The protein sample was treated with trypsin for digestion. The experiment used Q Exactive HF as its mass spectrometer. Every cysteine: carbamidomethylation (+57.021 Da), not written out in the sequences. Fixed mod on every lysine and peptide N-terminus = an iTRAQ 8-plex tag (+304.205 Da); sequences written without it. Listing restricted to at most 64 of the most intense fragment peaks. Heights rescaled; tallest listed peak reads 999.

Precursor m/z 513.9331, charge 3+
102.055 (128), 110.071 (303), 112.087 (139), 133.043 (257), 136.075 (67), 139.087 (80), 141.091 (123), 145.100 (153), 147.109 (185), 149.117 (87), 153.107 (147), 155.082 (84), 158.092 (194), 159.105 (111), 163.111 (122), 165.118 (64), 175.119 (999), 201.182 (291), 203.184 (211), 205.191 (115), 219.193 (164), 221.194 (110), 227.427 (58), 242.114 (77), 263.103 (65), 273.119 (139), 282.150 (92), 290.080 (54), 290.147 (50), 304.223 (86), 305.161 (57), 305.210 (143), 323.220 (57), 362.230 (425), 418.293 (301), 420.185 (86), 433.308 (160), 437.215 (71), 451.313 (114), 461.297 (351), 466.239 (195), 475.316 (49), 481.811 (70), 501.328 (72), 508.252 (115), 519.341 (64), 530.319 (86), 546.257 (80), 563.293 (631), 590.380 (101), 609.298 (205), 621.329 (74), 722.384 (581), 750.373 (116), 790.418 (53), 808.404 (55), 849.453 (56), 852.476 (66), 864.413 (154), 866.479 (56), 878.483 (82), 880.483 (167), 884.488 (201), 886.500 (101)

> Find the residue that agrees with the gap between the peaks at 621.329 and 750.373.
gap=129.044; residue=glutamate (E); residue mass=129.043

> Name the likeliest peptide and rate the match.
GVCENLPGSFR [very high, 99%]

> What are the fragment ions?
imm(E) (102.055) | imm(R-NH3) (112.087) | imm(C(cam)) (133.043) | y1-NH3 (158.092) | y1 (175.119) | int. PGS (242.114) | y5²⁺ (282.150) | y2-NH3 (305.161) | intact tag (305.210) | b1 (362.230) | a2 (433.308) | b2 (461.297) | y4 (466.239) | prec-NH3³⁺ (508.252) | y5-NH3 (546.257) | y5 (563.293) | b3 (621.329) | b4 (750.373) | y7 (790.418) | b5 (864.413)